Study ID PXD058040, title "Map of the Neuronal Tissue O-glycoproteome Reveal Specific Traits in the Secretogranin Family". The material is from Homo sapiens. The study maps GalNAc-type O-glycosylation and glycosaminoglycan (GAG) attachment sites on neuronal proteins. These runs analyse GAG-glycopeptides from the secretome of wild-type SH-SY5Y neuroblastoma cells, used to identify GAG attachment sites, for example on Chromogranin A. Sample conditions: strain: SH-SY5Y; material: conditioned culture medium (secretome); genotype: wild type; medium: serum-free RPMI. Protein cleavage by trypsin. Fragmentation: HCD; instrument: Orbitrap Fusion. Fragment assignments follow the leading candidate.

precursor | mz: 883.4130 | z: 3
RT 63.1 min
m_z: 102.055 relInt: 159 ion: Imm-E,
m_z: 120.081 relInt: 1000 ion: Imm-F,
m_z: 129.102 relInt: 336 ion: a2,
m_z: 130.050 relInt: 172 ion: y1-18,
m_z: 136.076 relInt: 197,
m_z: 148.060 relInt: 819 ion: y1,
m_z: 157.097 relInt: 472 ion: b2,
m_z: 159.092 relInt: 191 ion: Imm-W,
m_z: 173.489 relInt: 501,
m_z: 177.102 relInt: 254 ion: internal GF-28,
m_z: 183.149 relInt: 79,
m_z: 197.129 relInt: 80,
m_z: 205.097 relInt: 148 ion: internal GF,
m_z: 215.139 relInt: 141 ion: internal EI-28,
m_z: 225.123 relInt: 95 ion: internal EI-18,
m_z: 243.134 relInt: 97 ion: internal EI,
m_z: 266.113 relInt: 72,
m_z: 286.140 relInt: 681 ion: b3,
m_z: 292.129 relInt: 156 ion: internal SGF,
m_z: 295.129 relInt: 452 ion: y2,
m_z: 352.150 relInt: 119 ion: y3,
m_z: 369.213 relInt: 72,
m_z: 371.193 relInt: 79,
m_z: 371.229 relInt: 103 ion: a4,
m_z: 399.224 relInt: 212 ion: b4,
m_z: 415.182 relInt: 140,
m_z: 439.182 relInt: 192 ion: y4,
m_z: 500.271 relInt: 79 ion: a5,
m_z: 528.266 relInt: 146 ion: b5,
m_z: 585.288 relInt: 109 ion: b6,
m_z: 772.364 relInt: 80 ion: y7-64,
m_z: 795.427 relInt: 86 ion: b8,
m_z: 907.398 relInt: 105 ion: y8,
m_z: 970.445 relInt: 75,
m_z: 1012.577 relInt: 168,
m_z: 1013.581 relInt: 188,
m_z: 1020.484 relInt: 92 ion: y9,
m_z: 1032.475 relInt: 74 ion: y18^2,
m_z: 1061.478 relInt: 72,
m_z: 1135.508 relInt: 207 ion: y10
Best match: GVEIEGPLSTETNWDIAHM(ox)ISGFE (prob. 0.98)
Elemental formula: C116H174N28O41S; Calculated monoisotopic mass: 2647.2112 Da; Precursor error: +2.3 ppm; Share of listed intensity explained: 80%; Backbone bonds with an ion: 13 of 23; Protein match: Proteasome subunit beta type-4 (PSMB4, P28070); Protein positions: 241-264; Species: Homo sapiens